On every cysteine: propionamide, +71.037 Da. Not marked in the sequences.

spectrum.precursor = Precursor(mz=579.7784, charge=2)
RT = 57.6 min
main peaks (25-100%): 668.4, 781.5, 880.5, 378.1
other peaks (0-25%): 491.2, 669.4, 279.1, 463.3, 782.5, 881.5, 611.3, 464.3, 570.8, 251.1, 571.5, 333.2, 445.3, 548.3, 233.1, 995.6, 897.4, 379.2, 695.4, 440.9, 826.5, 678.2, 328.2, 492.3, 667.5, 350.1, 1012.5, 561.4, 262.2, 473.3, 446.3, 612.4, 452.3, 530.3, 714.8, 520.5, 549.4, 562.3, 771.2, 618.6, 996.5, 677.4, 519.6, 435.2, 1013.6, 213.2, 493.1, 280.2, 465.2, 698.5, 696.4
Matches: {"YDVIGFMADK": 0.99}
Chemical formula: C53H79N11O16S | Calculated mass: 1157.5427 Da | Backbone bonds with an ion: 9 of 9 | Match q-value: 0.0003
Explained peaks:
251.1  a2
262.2  y2
279.1  b2
333.2  y3
350.1  a3
378.1  b3
379.2  b3 isotope
440.9  y8(2+)
463.3  a4
464.3  y4
465.2  y4 isotope
473.3  b4-H2O
491.2  b4
492.3  b4 isotope
548.3  b5
549.4  b5 isotope
611.3  y5
612.4  y5 isotope
668.4  y6
669.4  y6 isotope
695.4  b6
696.4  b6 isotope
781.5  y7
782.5  y7 isotope
826.5  b7
880.5  y8
881.5  y8 isotope
897.4  b8
995.6  y9
996.5  y9 isotope
1012.5  b9
1013.6  b9 isotope

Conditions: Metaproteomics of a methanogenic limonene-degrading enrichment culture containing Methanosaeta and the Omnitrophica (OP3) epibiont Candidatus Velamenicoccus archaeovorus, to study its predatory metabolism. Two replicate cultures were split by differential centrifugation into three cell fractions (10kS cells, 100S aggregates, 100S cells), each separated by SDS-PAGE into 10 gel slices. Experimental condition: run type: fraction series; organism: Methanosaeta and Candidatus Velamenicoccus archaeovorus (enrichment culture); material: cells; medium: methanogenic medium with limonene as carbon source; fraction: gel slice 02. Cleaved with trypsin. Tandem mass spectra were obtained on LTQ Orbitrap Velos by means of CID fragmentation. MS2 resolution: low (0.5 m/z tolerance).